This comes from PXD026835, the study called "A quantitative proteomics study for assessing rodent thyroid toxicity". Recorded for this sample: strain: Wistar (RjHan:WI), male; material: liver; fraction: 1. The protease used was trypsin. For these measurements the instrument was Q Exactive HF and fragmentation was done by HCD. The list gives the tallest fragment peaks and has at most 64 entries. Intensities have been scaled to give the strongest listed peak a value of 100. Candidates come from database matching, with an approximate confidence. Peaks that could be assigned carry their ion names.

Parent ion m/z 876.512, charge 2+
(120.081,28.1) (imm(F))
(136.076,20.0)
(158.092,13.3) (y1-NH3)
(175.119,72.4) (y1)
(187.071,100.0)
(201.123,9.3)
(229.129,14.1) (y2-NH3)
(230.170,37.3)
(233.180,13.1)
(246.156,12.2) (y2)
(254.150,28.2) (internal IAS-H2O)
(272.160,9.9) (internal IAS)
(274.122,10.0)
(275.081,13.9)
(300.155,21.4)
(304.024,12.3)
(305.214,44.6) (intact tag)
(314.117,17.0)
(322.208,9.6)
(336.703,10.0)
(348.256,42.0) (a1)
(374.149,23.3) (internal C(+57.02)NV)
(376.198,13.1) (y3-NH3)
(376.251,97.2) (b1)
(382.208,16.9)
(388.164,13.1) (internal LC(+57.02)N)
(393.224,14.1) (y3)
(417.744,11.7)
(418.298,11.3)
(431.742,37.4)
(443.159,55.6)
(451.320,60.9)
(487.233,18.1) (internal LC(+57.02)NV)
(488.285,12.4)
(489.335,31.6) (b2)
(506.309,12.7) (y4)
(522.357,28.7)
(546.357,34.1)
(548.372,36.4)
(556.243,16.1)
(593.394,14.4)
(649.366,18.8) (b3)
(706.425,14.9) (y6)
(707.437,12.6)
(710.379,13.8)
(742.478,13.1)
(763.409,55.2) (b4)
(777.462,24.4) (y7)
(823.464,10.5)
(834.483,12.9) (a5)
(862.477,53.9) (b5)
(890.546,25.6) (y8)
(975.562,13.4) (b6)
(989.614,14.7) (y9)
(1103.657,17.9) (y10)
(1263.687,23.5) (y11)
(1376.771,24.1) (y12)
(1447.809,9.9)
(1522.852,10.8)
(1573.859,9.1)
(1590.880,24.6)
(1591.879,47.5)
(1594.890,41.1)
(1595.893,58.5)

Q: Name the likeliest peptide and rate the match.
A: (+304.21)-ALC(+57.02)NVIASLIFAR
Reliability: 0.99

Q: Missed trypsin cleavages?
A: It has none.

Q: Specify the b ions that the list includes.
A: b1, b2, b3, b4, b5 and b6.

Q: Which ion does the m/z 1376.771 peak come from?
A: It is y12 at m/z 1376.771: the last 12 residues (LCNVIASLIFAR), charge 1+.